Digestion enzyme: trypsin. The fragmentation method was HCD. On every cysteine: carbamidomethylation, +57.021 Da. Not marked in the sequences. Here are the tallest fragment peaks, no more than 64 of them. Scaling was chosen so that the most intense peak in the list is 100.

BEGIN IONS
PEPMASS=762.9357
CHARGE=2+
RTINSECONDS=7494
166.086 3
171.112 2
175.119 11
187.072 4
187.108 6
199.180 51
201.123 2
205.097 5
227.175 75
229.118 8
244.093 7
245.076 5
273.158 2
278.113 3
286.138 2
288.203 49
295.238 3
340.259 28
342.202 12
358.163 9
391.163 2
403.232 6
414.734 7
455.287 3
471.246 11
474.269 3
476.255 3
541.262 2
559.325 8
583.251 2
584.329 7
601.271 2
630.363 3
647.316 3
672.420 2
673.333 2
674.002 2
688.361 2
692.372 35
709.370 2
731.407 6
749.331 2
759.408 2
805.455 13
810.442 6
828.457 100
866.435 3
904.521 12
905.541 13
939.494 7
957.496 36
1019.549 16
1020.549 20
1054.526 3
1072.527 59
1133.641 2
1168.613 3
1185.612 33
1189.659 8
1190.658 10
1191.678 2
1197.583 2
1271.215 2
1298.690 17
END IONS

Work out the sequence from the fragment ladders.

The precursor, m/z 762.9357 with charge state 2+, has neutral mass 1523.857 Da.

y-ion ladder, read starting at the C-terminus, from H2O plus a proton (19.018):
y1 175.119: +156.101 = R
y2 288.203: +113.084 = L/I
y3 403.232: +115.029 = D
y? 559.325: +156.093 = possibly R, or G + V
y? 630.363: +71.038 = A
y? 731.407: +101.044 = T
y? 828.457: +97.050 = P
y? 957.496: +129.039 = E
y? 1072.527: +115.031 = D
y? 1185.612: +113.085 = L/I
y? 1298.690: +113.078 = L/I
Gap between the last y ion and the whole peptide (MH+): 226.17 = maybe L/I + L/I

b series, N-terminal residue first, counted from a proton (1.007):
b2 227.175: +226.168 = maybe L/I + L/I
b3 340.259: +113.084 = L/I

Result: [226.168 Da]LLDEPTA[156.093 Da]DLR, incomplete where a mass is shown. L stands for leucine or isoleucine, which have the same mass.

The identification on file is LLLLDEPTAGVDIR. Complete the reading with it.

LL accounts for the 226.168 gap (calc. 226.168).
GV accounts for the 156.093 gap (calc. 156.090).
Calculated mass 1523.856 Da; observed 1523.857 Da.

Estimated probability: 99%
Labelled peaks: 828.457 y_8, 227.175 b_2, 1072.527 y_10, 199.180 a_2, 288.203 y_2, 957.496 y_9, 1185.612 y_11, 340.259 b_3, 1298.690 y_12, 342.202 int(LLD), 175.119 y_1, 471.246 int(LLDE), 358.163 int(LDE), 229.118 int(LD), 559.325 y_5, 414.734 y_8(2+), 939.494 y_9-18, 403.232 y_3, 731.407 y_7, 810.442 y_8-18, 245.076 int(DE), 630.363 y_6, 455.287 int(LLLD), 1054.526 y_10-18, 541.262 int(PTAGVD), 201.123 int(LD-28)